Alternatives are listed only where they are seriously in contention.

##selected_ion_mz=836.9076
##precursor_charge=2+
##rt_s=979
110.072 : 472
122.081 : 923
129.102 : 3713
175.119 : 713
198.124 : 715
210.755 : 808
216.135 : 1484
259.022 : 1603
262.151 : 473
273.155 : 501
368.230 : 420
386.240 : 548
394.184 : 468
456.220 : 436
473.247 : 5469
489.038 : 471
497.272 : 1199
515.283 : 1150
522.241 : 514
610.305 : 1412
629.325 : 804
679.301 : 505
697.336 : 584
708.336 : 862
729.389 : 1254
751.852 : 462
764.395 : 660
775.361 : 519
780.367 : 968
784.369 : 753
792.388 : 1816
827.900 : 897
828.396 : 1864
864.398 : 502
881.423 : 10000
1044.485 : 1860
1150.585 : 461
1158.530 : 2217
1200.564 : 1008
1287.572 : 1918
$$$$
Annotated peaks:
175.119: y(1)
262.151: y(2)
473.247: y(4)
610.305: y(5)
697.336: y(6)
784.369: y(7)
881.423: y(8)
1044.485: y(9)
1158.530: y(10)
1287.572: y(11)
708.336: y(12)(2+)
751.852: y(13)(2+)
780.367: y(14)(2+)
386.240: b(4)
515.283: b(5)
629.325: b(6)
792.388: b(7)
1200.564: b(11)
456.220: y(4)-17
864.398: y(8)-17
368.230: b(4)-18
497.272: b(5)-18
775.361: b(7)-17
764.395: a(7)
827.900: parent-18(2+)
828.396: parent-17(2+)
198.124: internal SK-18
216.135: internal SK
273.155: internal GSK
110.072: immonium H
Match: IGSKENYPSSHPNSR (high, 99%)
Theoretical neutral mass: 1671.7965 Da | Mass error: +2.5 ppm | Share of listed intensity explained: 80% | Bond coverage: 13 of 14

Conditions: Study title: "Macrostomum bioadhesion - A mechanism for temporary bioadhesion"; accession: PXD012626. The origin of the sample is Macrostomum lignano. Experimental condition: strain: DV1. Digest: trypsin. Instrument: Q Exactive; fragmentation: HCD.